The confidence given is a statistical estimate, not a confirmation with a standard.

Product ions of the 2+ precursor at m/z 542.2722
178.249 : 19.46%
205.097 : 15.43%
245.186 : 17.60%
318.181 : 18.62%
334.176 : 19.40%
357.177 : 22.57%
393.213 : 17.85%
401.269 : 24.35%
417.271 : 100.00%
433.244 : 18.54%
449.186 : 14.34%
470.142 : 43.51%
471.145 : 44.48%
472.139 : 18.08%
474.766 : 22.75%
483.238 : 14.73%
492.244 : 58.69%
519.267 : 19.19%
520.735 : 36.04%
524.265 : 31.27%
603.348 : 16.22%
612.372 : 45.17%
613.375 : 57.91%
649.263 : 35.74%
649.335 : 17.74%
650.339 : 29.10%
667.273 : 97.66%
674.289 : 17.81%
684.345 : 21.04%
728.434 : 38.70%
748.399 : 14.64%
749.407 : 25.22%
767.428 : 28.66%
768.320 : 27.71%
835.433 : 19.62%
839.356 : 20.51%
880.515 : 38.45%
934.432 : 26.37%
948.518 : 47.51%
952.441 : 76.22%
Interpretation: DYTTWTALL 99%
Mods: none
Share of listed intensity explained: 33%
Protein's organism: Homo sapiens
Residues whose order the peaks leave open: D1-T4
Annotated peaks:
ion	m/z
y4	417.271
b5	667.273
b8	952.441
b5-H2O	649.263
b6	768.320
b8-H2O	934.432
b7	839.356
y2	245.186
y5	603.348
Apparently also in the isolation window: NEIPSLILW, charge 2, m/z 542.81; its peaks: y1 205.097, y2 318.181, b3 357.177, y6 728.434, b7 767.428, b8 880.515

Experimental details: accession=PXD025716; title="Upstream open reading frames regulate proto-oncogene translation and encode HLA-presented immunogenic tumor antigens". The sample material stems from Homo sapiens. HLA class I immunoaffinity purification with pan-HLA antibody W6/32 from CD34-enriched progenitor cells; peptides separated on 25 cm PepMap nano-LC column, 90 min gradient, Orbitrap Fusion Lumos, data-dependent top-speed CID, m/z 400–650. The sample: material: CD34-enriched hematopoietic progenitor cells from mobilized blood; clinical group: benign (no hematological malignancy); extract: HLA class I peptides (W6/32 immunoaffinity); method: nano-LC-MS/MS, Orbitrap Fusion Lumos, CID, positive. The analysis was done without digesting the sample with a protease. Fragmentation | CID.